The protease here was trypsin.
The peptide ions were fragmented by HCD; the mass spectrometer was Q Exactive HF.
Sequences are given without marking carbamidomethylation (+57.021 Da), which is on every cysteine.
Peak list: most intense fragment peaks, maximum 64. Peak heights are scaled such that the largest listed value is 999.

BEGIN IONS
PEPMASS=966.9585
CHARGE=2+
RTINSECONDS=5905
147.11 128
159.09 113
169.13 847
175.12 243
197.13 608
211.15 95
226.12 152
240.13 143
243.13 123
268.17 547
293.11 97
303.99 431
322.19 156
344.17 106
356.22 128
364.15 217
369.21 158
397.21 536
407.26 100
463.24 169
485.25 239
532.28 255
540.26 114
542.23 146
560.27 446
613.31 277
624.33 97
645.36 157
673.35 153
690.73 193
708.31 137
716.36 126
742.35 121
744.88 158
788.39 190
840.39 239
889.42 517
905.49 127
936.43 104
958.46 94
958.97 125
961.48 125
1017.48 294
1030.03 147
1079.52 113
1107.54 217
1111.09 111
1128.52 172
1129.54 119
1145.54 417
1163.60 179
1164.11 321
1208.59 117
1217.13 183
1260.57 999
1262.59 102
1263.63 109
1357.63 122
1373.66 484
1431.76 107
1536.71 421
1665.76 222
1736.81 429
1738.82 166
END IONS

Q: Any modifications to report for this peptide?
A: Negative.

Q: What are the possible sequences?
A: {"PVAEYIDQQFEQYFR": 0.99}

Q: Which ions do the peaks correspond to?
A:
- a2, 169.13
- y1, 175.12
- b2, 197.13
- b3, 268.17
- internal EY, 293.11
- y2, 322.19
- internal AEY, 364.15
- a4, 369.21
- b4, 397.21
- y3, 485.25
- a5, 532.28
- b5, 560.27
- y4, 613.31
- a6, 645.36
- b6, 673.35
- y5, 742.35
- b7, 788.39
- y6, 889.42
- y7, 1017.48
- y8-NH3, 1128.52
- y8, 1145.54
- y9, 1260.57
- y10, 1373.66
- y11, 1536.71
- y12, 1665.76
- y13, 1736.81